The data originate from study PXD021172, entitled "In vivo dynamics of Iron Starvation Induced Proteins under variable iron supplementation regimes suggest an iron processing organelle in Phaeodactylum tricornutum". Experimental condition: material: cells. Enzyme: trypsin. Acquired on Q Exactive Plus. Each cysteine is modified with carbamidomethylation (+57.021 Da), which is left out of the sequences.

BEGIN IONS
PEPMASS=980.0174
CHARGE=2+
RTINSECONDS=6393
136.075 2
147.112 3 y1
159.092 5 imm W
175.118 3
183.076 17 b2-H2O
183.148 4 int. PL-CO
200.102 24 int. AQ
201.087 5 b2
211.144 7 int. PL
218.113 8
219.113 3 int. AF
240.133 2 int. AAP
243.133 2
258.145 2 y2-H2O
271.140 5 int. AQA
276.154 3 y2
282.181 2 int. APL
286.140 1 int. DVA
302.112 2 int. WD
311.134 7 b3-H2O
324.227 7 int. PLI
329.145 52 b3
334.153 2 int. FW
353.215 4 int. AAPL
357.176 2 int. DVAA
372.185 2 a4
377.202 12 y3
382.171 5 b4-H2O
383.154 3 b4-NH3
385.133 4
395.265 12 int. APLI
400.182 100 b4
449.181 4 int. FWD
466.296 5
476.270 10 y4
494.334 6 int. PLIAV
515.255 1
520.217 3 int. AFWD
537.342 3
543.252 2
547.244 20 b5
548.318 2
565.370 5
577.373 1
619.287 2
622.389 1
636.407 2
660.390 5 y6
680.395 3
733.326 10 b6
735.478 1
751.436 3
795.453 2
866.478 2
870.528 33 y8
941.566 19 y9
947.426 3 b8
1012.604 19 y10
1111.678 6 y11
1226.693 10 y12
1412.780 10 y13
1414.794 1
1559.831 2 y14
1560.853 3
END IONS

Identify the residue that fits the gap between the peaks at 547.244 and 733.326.
Gap: 186.082 | Match: tryptophan (W) | Residue mass: 186.079

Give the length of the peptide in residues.
It contains 18 residues.

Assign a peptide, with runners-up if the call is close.
1) [Acetyl]-SAQAFWDVAAPLIAVTEK (confident, 99%)

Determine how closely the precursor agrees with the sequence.
theoretical_mz=980.0147; error=+2.7 ppm.

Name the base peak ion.
m/z 400.182, ion b4, the first 4 residues (SAQA), charge 1+.